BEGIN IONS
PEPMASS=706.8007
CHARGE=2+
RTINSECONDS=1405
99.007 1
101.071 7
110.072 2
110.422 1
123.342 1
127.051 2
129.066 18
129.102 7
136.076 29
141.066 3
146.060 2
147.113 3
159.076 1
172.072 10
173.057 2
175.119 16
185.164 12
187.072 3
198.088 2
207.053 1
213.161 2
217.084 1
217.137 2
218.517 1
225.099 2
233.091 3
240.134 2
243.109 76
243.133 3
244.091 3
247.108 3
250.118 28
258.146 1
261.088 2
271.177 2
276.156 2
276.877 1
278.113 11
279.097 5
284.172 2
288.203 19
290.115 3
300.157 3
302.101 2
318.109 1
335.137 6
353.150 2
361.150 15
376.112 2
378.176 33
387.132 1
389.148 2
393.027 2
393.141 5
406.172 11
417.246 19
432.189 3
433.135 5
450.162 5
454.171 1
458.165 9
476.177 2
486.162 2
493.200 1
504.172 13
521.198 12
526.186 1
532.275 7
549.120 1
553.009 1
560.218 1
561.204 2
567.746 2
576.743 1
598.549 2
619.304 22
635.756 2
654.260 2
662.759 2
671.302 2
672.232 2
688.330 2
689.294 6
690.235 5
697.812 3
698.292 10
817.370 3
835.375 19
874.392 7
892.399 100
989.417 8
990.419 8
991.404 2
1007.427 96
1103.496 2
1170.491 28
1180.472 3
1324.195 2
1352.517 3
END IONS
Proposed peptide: AGNYDGESSDELR
Confidence: very high, 99%
Modifications: none | Chemical formula: C56H85N17O26 | Bond coverage: 10 of 12 | Source protein: Serine-protein kinase ATM (ATM, Q13315) | Residues: 2368-2380 | Stretches of unproven order: A1-G2, E7-S8
Interpreted peaks: 101.071 is a2; 129.066 is b2; 136.076 is imm(Y); 159.076 is int. GE-CO; 172.072 is int. GN; 173.057 is int. DG; 175.119 is y1; 187.072 is int. GE; 217.084 is int. ES; 225.099 is b3-H2O; 243.109 is b3; 243.133 is int. EL; 250.118 is int. NY-CO; 271.177 is y2-NH3; 278.113 is int. NY; 279.097 is int. YD; 288.203 is y2; 335.137 is int. GNY; 378.176 is a4; 389.148 is b4-NH3; 393.141 is int. NYD; 406.172 is b4; 417.246 is y3; 450.162 is int. GNYD; 493.200 is a5; 504.172 is b5-NH3; 521.198 is b5; 532.275 is y4; 576.743 is y10-H2O++; 619.304 is y5; 688.330 is y6-H2O; 690.235 is b7-NH3; 698.292 is precursor-NH3++; 817.370 is y7-H2O; 835.375 is y7; 874.392 is y8-H2O; 892.399 is y8; 989.417 is y9-H2O; 990.419 is y9-H2O isotope; 1007.427 is y9; 1170.491 is y10

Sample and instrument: This one is from Homo sapiens. Recorded for this sample: material: peripheral blood mononuclear cell nuclear extract; treatment: none (nuclear proteome); extract: nuclear extract, FASP digest; method: label-free, SAX fractionation; fraction: SAX pH 4. Fragmented by HCD.